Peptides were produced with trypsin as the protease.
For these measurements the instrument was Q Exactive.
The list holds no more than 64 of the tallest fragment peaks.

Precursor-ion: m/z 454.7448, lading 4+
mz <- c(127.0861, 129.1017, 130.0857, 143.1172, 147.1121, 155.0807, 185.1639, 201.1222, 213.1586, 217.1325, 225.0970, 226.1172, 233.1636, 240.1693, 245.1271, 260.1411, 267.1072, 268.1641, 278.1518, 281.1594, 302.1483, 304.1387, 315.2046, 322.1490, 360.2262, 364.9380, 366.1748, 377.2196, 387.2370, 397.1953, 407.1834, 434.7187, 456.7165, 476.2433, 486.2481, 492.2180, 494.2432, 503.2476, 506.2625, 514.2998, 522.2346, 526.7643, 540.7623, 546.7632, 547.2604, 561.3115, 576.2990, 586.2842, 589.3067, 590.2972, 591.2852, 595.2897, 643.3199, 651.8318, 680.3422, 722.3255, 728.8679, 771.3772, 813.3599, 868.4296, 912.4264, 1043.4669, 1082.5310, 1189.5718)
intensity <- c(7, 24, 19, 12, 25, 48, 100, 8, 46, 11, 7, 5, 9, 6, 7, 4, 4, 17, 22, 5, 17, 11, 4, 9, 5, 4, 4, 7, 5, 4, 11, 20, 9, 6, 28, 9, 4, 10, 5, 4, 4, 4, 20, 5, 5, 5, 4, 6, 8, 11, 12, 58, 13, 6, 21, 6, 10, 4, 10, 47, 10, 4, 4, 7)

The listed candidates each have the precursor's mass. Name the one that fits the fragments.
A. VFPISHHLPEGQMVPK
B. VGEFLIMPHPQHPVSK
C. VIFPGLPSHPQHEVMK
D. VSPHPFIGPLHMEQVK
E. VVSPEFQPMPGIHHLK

Option C, VIFPGLPSHPQHEVMK. Matched b and y fragment ions: 2 for A, 1 for B, 20 for C, 2 for D and 1 for E.

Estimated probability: 0.99
Annotated peaks: 147.1121 y1, 278.1518 y2, 377.2196 y3, 506.2625 y4, 643.3199 y5, 771.3772 y6, 868.4296 y7, 434.7187 y7(2+), 503.2476 y8(2+), 546.7632 y9(2+), 1189.5718 y10, 595.2897 y10(2+), 397.1953 y10(3+), 651.8318 y11(2+), 680.3422 y12(2+), 728.8679 y13(2+), 486.2481 y13(3+), 364.9380 y13(4+), 213.1586 b2, 360.2262 b3, 514.2998 b5, 129.1017 y1-18, 130.0857 y1-17, 260.1411 y2-18, 494.2432 y8-18(2+), 586.2842 y10-18(2+), 185.1639 a2, 127.0861 internal PG-28, 155.0807 internal PG, 217.1325 internal FP-28, 225.0970 internal SH, 226.1172 internal PQ, 245.1271 internal FP, 267.1072 internal HE, 268.1641 internal PGL, 302.1483 internal FPG, 304.1387 internal PSH-18, 322.1490 internal PSH, 366.1748 internal HEV, 492.2180 internal PQHE, 547.2604 internal PSHPQ, 589.3067 internal PGLPSH, 591.2852 internal PQHEV, 722.3255 internal PQHEVM